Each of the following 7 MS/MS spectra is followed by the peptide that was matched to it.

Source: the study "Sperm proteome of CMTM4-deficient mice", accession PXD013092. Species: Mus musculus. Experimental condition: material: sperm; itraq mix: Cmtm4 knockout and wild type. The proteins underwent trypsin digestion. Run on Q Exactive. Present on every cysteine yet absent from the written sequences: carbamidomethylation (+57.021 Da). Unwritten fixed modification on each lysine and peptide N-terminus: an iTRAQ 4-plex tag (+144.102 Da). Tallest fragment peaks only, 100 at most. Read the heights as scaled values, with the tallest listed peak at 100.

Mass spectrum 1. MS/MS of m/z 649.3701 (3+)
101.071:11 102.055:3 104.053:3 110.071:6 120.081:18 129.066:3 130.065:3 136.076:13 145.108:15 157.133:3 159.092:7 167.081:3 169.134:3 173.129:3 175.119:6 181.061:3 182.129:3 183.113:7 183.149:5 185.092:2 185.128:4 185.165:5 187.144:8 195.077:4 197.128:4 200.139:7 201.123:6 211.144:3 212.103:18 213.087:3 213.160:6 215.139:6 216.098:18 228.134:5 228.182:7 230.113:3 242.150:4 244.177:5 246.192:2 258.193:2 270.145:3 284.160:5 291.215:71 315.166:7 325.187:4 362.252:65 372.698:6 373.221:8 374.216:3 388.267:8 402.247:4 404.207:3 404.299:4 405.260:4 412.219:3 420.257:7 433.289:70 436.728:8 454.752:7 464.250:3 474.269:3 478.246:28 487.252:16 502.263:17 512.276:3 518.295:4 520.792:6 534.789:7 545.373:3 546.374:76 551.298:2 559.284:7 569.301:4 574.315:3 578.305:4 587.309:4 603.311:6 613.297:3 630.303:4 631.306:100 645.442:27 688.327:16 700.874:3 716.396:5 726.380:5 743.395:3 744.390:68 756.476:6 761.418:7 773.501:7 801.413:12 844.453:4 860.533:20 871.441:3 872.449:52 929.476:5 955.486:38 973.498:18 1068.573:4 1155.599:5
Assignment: VEEEIQTLSQVLAAK (prob. 99%)
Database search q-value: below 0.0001
Observed mass: 1945.088 Da
Identified fragments:
| m/z | ion |
|---|---|
| 631.306 | b4+ |
| 546.374 | y4+ |
| 291.215 | y1+ |
| 433.289 | y3+ |
| 744.390 | b5+ |
| 362.252 | y2+ |
| 872.449 | b6+ |
| 955.486 | b7-H2O+ |
| 645.442 | y5+ |
| 860.533 | y7+ |
| 216.098 | internal-SQ |
| 973.498 | b7+ |
| 212.103 | internal-QT-H2O |
| 502.263 | b3+ |
| 145.108 | whole tag |
| 101.071 | Q immonium |
| 187.144 | internal-TL-CO |
| 373.221 | b2+ |
| 315.166 | internal-SQV |
| 773.501 | y6+ |
| 183.113 | internal-LS-H2O |
| 200.139 | internal-QV-CO |
| 215.139 | internal-TL |
| 756.476 | y6-NH3+ |
| 603.311 | a4+ |
| 213.160 | internal-VL |
| 201.123 | internal-LS |
| 228.134 | internal-QV |
| 185.165 | internal-VL-CO |
| 1155.599 | b9-H2O+ |
| 726.380 | b5-H2O+ |
| 244.177 | b1+ |
| 716.396 | a5+ |
| 844.453 | a6+ |
| 1068.573 | b8-H2O+ |
| 242.150 | internal-IQ |
| 197.128 | internal-TL-H2O |
| 185.128 | internal-LA |
| 102.055 | E immonium |
| 474.269 | a3+ |
| 613.297 | b4-H2O+ |
| 157.133 | internal-LA-CO |
| 173.129 | internal-LS-CO |
| 230.113 | internal-QT |

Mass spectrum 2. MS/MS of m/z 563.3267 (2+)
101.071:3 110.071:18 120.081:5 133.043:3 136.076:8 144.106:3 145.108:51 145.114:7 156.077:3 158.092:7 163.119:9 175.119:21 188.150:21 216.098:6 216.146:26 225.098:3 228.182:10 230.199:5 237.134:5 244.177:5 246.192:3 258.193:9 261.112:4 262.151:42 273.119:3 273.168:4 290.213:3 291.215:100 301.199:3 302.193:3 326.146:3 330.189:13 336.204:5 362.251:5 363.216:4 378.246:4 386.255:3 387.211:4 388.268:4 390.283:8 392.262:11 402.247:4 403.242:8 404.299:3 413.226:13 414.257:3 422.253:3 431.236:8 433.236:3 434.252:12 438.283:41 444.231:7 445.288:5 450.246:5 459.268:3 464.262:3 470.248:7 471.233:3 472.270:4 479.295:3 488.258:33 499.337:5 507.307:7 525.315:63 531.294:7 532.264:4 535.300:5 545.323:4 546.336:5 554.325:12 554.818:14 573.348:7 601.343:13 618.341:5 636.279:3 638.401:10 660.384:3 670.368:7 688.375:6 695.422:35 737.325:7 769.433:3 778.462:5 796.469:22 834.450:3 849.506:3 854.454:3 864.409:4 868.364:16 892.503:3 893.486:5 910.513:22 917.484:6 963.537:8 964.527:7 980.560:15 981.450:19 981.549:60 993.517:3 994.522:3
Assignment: ANTGISFK (prob. 99%)
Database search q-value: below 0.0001
Observed mass: 1124.639 Da
Identified fragments:
| m/z | ion |
|---|---|
| 291.215 | y1+ |
| 525.315 | y3+ |
| 145.108 | whole tag |
| 438.283 | y2+ |
| 695.422 | y5+ |
| 488.258 | b4+ |
| 216.146 | b1+ |
| 796.469 | y6+ |
| 910.513 | y7+ |
| 188.150 | a1+ |
| 554.818 | precursor-NH3++ |
| 601.343 | b5+ |
| 330.189 | b2+ |
| 413.226 | b3-H2O+ |
| 554.325 | precursor-H2O++ |
| 638.401 | y4+ |
| 403.242 | a3+ |
| 431.236 | b3+ |
| 507.307 | y3-H2O+ |
| 470.248 | b4-H2O+ |
| 670.368 | b6-H2O+ |
| 573.348 | a5+ |
| 688.375 | b6+ |
| 216.098 | internal-NT |
| 120.081 | F immonium |
| 893.486 | y7-NH3+ |
| 778.462 | y6-H2O+ |
| 302.193 | a2+ |
| 471.233 | b4-NH3+ |
| 273.119 | internal-NTG |
| 660.384 | a6+ |
| 892.503 | y7-H2O+ |

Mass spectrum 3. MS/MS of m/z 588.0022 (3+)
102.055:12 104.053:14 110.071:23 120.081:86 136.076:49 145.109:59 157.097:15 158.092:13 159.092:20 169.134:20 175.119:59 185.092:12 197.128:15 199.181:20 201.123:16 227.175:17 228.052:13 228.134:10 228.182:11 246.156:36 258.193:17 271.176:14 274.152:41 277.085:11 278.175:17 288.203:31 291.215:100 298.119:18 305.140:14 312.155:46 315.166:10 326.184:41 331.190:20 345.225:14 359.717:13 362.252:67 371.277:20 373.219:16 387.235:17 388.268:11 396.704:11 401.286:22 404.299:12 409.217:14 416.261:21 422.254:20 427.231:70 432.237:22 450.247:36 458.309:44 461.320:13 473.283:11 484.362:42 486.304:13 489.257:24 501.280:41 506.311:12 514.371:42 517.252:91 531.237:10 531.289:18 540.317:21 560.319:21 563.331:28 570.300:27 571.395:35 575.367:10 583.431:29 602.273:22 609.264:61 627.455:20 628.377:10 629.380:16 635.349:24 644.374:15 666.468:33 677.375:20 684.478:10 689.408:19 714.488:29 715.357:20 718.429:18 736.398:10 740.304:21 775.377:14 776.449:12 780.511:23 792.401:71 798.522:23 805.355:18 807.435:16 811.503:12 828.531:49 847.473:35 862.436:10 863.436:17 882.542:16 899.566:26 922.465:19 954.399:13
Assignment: GFTLNDAANSLLIIR (prob. 99%)
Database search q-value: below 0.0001
Observed mass: 1760.985 Da
Identified fragments:
| m/z | ion |
|---|---|
| 120.081 | F immonium |
| 792.401 | b6+ |
| 175.119 | y1+ |
| 145.109 | whole tag |
| 828.531 | y7+ |
| 514.371 | y4+ |
| 450.247 | b3+ |
| 288.203 | y2+ |
| 714.488 | y6+ |
| 563.331 | b4+ |
| 899.566 | y8+ |
| 401.286 | y3+ |
| 432.237 | b3-H2O+ |
| 677.375 | b5+ |
| 331.190 | b2-H2O+ |
| 422.254 | a3+ |
| 627.455 | y5+ |
| 863.436 | b7+ |
| 882.542 | y8-NH3+ |
| 271.176 | y2-NH3+ |
| 775.377 | b6-NH3+ |
| 158.092 | y1-NH3+ |
| 811.503 | y7-NH3+ |
| 315.166 | internal-NSL |

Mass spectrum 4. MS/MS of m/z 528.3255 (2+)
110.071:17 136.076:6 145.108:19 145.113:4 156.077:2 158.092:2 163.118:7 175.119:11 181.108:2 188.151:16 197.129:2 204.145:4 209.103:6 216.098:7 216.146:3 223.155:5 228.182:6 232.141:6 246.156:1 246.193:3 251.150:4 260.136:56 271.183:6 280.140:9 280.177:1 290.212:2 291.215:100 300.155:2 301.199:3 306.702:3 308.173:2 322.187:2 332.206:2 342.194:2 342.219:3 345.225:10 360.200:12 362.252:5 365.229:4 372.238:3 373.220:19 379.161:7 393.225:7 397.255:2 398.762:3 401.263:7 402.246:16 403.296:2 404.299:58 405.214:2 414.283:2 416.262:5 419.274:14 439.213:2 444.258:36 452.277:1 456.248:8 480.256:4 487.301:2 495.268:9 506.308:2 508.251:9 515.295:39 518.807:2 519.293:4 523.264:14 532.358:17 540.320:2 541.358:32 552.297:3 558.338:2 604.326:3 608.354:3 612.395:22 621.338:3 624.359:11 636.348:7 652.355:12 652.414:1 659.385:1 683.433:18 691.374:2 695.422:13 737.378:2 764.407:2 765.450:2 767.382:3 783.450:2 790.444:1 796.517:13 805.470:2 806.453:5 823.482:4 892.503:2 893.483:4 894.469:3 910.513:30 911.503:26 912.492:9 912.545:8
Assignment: DIAAHIK (prob. 99%)
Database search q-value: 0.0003
Observed mass: 1054.636 Da
Identified fragments:
| m/z | ion |
|---|---|
| 291.215 | y1+ |
| 404.299 | y2+ |
| 260.136 | b1+ |
| 515.295 | b4+ |
| 444.258 | b3+ |
| 541.358 | y3+ |
| 612.395 | y4+ |
| 373.220 | b2+ |
| 145.108 | whole tag |
| 683.433 | y5+ |
| 110.071 | H immonium |
| 796.517 | y6+ |
| 652.355 | b5+ |
| 624.359 | a5+ |
| 345.225 | a2+ |
| 280.140 | internal-AAH |
| 393.225 | internal-IAAH |
| 232.141 | a1+ |
| 209.103 | internal-AH |
| 416.262 | a3+ |
| 223.155 | internal-HI-CO |
| 251.150 | internal-HI |
| 398.762 | y6++ |
| 342.219 | y5++ |
| 306.702 | y4++ |
| 487.301 | a4+ |
| 322.187 | internal-AHI |
| 181.108 | internal-AH-CO |

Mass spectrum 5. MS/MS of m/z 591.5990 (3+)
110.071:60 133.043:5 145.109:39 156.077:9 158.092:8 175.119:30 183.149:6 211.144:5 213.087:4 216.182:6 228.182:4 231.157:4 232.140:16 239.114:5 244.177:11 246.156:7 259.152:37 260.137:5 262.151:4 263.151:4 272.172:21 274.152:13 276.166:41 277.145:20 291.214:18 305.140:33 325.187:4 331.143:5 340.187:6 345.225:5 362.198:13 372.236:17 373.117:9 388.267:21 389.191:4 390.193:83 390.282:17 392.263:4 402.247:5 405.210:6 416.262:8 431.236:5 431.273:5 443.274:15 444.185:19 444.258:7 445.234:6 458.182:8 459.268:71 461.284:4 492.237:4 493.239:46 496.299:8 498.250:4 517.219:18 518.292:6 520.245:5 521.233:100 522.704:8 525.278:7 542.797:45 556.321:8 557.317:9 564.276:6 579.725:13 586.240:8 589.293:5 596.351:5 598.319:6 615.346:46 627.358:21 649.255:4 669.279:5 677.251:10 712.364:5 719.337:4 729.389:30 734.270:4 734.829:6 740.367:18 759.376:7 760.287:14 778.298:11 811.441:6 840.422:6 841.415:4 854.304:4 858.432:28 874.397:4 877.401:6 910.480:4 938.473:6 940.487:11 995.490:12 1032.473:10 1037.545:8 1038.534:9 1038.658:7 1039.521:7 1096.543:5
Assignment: CPDCTHENPLETR (prob. 99%)
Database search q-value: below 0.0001
Observed mass: 1771.775 Da
Identified fragments:
| m/z | ion |
|---|---|
| 110.071 | H immonium |
| 615.346 | y5+ |
| 276.166 | y2+ |
| 145.109 | whole tag |
| 305.140 | b1+ |
| 175.119 | y1+ |
| 729.389 | y6+ |
| 858.432 | y7+ |
| 277.145 | a1+ |
| 517.219 | b3+ |
| 760.287 | b5-H2O+ |
| 579.725 | b8++ |
| 995.490 | y8+ |
| 778.298 | b5+ |
| 677.251 | b4+ |
| 373.117 | internal-PDC |
| 458.182 | b6++ |
| 522.704 | b7++ |
| 158.092 | y1-NH3+ |
| 518.292 | y4+ |
| 340.187 | internal-PLE |
| 734.829 | y12++ |
| 840.422 | y7-H2O+ |
| 405.210 | y3+ |
| 598.319 | y5-NH3+ |
| 712.364 | y6-NH3+ |
| 133.043 | C(cam) immonium |
| 1096.543 | y9+ |
| 498.250 | y8++ |
| 325.187 | internal-NPL |
| 649.255 | a4+ |

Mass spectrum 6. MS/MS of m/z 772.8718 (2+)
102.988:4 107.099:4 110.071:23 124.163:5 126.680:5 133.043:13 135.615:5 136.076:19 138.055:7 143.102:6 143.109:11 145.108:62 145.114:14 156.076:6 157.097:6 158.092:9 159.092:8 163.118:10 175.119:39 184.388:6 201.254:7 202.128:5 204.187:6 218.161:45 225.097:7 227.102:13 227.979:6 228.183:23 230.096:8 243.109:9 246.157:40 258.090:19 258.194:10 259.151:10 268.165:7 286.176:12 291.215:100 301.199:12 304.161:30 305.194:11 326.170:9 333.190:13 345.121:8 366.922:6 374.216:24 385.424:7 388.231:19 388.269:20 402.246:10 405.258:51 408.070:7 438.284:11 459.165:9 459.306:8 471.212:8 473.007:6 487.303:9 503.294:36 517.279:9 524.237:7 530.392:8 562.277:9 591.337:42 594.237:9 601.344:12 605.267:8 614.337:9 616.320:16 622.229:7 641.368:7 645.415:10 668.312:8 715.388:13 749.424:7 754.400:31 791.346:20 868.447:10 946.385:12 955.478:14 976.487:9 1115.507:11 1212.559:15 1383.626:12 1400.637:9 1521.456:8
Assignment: TSPCSNYWNK (prob. 99%)
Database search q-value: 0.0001
Observed mass: 1543.729 Da
Identified fragments:
| m/z | ion |
|---|---|
| 291.215 | y1+ |
| 145.108 | whole tag |
| 405.258 | y2+ |
| 218.161 | a1+ |
| 591.337 | y3+ |
| 246.157 | b1+ |
| 754.400 | y4+ |
| 791.346 | b6+ |
| 388.231 | y2-NH3+ |
| 136.076 | Y immonium |
| 1212.559 | y8+ |
| 955.478 | y6+ |
| 133.043 | C(cam) immonium |
| 333.190 | b2+ |
| 305.194 | a2+ |
| 1115.507 | y7+ |
| 402.246 | a3+ |
| 868.447 | y5+ |
| 459.165 | internal-PCSN |
| 159.092 | W immonium |
| 345.121 | internal-SPC |
| 622.229 | internal-PCSNY |

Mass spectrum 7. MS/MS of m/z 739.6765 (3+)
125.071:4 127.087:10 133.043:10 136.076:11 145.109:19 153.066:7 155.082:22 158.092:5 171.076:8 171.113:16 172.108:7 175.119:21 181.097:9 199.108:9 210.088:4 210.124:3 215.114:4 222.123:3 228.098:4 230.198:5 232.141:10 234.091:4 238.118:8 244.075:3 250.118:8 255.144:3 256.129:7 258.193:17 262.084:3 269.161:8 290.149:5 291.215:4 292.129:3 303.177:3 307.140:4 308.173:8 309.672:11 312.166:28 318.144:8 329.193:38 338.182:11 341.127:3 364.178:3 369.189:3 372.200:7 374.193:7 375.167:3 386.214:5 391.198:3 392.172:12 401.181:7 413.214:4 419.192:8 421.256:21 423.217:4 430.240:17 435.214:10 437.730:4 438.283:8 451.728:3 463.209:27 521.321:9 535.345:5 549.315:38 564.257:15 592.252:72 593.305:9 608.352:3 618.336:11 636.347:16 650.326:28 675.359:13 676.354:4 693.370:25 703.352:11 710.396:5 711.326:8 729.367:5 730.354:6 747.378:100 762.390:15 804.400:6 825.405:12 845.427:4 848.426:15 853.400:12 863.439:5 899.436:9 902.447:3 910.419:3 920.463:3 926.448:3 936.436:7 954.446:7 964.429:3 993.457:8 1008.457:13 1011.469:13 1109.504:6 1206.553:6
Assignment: LYQSGCTGPTCTPGYTPGR (prob. 99%)
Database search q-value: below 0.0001
Observed mass: 2216.008 Da
Identified fragments:
| m/z | ion |
|---|---|
| 747.378 | y7+ |
| 549.315 | b3+ |
| 329.193 | y3+ |
| 312.166 | y3-NH3+ |
| 650.326 | y6+ |
| 693.370 | b5+ |
| 155.082 | internal-GP |
| 175.119 | y1+ |
| 421.256 | b2+ |
| 145.109 | whole tag |
| 430.240 | y4+ |
| 258.193 | b1+ |
| 636.347 | b4+ |
| 171.113 | internal-PT-CO |
| 848.426 | y8+ |
| 675.359 | b5-H2O+ |
| 1008.457 | y9+ |
| 1011.469 | b8+ |
| 853.400 | b6+ |
| 825.405 | a6+ |
| 618.336 | b4-H2O+ |
| 136.076 | Y immonium |
| 133.043 | C(cam) immonium |
| 232.141 | y2+ |
| 127.087 | internal-GP-CO |
| 521.321 | a3+ |
| 593.305 | y5+ |
| 199.108 | internal-PT |
| 181.097 | internal-PT-H2O |
| 318.144 | internal-PGY |
| 993.457 | b8-H2O+ |
| 238.118 | internal-TGP-H2O |
| 419.192 | internal-TPGY |
| 374.193 | y7++ |
| 954.446 | b7+ |
| 256.129 | internal-TGP |
| 936.436 | b7-H2O+ |
| 730.354 | y7-NH3+ |
| 1206.553 | y11+ |
| 1109.504 | y10+ |
| 230.198 | a1+ |
| 158.092 | y1-NH3+ |
| 729.367 | y7-H2O+ |
| 413.214 | y4-NH3+ |
| 215.114 | y2-NH3+ |
| 234.091 | internal-CT-CO |
| 608.352 | a4+ |
| 926.448 | a7+ |
| 292.129 | internal-YQ |
| 262.084 | internal-CT |
| 244.075 | internal-CT-H2O |